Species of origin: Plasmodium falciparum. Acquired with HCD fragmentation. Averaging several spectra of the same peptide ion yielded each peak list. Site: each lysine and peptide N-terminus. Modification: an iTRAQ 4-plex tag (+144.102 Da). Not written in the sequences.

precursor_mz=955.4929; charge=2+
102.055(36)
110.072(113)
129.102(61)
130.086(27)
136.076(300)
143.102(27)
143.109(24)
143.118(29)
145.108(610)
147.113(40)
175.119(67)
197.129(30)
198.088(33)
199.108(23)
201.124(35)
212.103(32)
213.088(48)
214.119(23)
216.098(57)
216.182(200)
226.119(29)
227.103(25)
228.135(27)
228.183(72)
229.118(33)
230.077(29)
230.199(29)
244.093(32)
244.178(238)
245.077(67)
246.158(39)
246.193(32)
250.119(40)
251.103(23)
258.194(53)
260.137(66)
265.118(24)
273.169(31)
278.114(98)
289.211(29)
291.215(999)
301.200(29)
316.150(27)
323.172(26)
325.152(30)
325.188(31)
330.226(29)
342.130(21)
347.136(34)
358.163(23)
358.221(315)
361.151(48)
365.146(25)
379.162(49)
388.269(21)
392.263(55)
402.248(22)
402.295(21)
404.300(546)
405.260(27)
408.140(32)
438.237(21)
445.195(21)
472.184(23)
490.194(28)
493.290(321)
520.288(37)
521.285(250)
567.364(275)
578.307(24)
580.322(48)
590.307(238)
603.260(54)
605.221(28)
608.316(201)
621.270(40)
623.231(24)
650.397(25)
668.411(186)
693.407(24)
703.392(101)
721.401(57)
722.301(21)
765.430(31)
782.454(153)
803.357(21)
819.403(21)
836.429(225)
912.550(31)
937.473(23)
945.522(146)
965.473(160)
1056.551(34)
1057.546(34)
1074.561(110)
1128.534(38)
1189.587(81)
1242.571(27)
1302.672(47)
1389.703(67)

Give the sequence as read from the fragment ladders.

The precursor at m/z 955.4929 with charge 2+ has a neutral mass of 1908.971 Da.

y ladder from the C-terminus, baseline water + proton = 19.018:
y1 291.215: +272.197 = K(+144.10)
y2 404.300: +113.085 = L/I
y3 567.364: +163.064 = Y
y4 668.411: +101.047 = T
y5 782.454: +114.043 = N
y6 945.522: +163.068 = Y
y7 1074.561: +129.039 = E
y8 1189.587: +115.026 = D
y9 1302.672: +113.085 = L/I
y10 1389.703: +87.031 = S
The gap from the last y ion to the whole peptide (MH+) is 520.28, which corresponds to an unresolved gap

b-ion ladder, read starting at the N-terminus, from a single proton (1.007):
b1 244.178: +243.171 = V with the terminal +144.10
b2 358.221: +114.043 = N
b3 521.285: +163.064 = Y
b4 608.316: +87.031 = S
b5 721.401: +113.085 = L/I
b6 836.429: +115.028 = D
b7 965.473: +129.044 = E
b8 1128.534: +163.061 = Y
b9 1242.571: +114.037 = N

VNYSLDEYNTYLK, calculated mass 1908.971 Da, is the peptide that was matched. The steps do not tell L from I, so the letters chosen there are not shown by the ladders.

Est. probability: 99%
Peak annotations: {"102.055": "immonium E", "136.076": "immonium Y", "145.108": "whole tag", "198.088": "internal NT-H2O", "201.124": "internal SL", "216.098": "internal NT", "216.182": "a1", "229.118": "internal LD", "244.178": "b1", "245.077": "internal DE", "250.119": "internal NY-CO", "251.103": "internal YS", "265.118": "internal TY", "278.114": "internal NY", "291.215": "y1", "316.150": "internal SLD", "330.226": "a2", "347.136": "internal NYS-H2O", "358.163": "internal LDE", "358.221": "b2", "361.151": "internal YNT-H2O", "365.146": "internal NYS", "379.162": "internal YNT", "404.300": "y2", "408.140": "internal DEY", "445.195": "internal SLDE", "493.290": "a3", "521.285": "b3", "567.364": "y3", "580.322": "a4", "590.307": "b4-H2O", "608.316": "b4", "650.397": "y4-H2O", "668.411": "y4", "693.407": "a5", "703.392": "b5-H2O", "721.401": "b5", "765.430": "y5-NH3", "782.454": "y5", "819.403": "b6-NH3", "836.429": "b6", "937.473": "a7", "945.522": "y6", "965.473": "b7", "1056.551": "y7-H2O", "1057.546": "y7-H2O iso1", "1074.561": "y7", "1128.534": "b8", "1189.587": "y8", "1242.571": "b9", "1302.672": "y9", "1389.703": "y10"}